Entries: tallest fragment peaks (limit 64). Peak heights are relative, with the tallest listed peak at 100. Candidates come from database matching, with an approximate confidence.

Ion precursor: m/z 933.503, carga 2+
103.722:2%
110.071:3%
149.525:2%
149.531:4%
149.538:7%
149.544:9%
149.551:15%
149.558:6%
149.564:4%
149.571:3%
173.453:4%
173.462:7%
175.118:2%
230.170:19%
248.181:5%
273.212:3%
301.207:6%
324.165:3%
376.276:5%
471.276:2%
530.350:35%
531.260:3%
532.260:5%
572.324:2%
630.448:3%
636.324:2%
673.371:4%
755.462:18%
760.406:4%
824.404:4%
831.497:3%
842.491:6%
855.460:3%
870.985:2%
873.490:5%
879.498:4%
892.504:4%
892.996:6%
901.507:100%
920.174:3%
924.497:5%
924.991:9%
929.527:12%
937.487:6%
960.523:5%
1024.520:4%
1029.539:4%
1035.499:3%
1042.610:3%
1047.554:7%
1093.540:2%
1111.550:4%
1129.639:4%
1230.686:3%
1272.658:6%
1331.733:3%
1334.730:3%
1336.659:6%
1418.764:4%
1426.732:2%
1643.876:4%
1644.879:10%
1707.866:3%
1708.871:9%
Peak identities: y_1 +K(tmt) 376.276, y_3 +PG 530.350, y_5 +PQ 755.462, y_6 +S 842.491, y_7 +S 929.527, y_8 +I 1042.610, y_9 +S 1129.639, y_10 +T 1230.686, y_11 +T 1331.733, y_12 +S 1418.764, b_1 +(tmt)-A 301.207, b_4 +M(ox)ST 636.324, b_6 +TS 824.404, b_7 +I 937.487, b_8 +S 1024.520, b_9 +S 1111.550, b_11 +PQ 1336.659, b_3-CH4SO 471.276, b_4-CH4SO 572.324, b_5-CH4SO 673.371, b_6-CH4SO 760.406, b_7-CH4SO 873.490, b_8-CH4SO 960.523, b_9-CH4SO 1047.554, b_9-H2O 1093.540, b_11-CH4SO 1272.658, b_13-CH4SO 1426.732, a_1 273.212, p-CH4SO++ 901.507, p-H2O++ 924.497, p-NH3++ 924.991, intact tag 230.170
Best hit: (tmt)-AM(ox)STTSISSPQPGK(tmt)
Probability correct: 99%
Formula: C73[13C]8H138N18[15N]2O27S
Calculated monoisotopic mass: 1864.9970 Da
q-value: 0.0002
From protein: Drebrin-like protein (DBNL, Q9UJU6)
Residues: 267-280
Observed mass: 1864.991 Da
Residues the ladder does not order: P10-Q11, P12-G13

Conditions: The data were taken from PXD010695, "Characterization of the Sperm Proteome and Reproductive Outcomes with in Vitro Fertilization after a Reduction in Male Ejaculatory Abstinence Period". The specimen is from Homo sapiens. The sample: material: sperm from semen; clinical group: normal. enzyme=trypsin. Instrument: Orbitrap Fusion; fragmentation: HCD.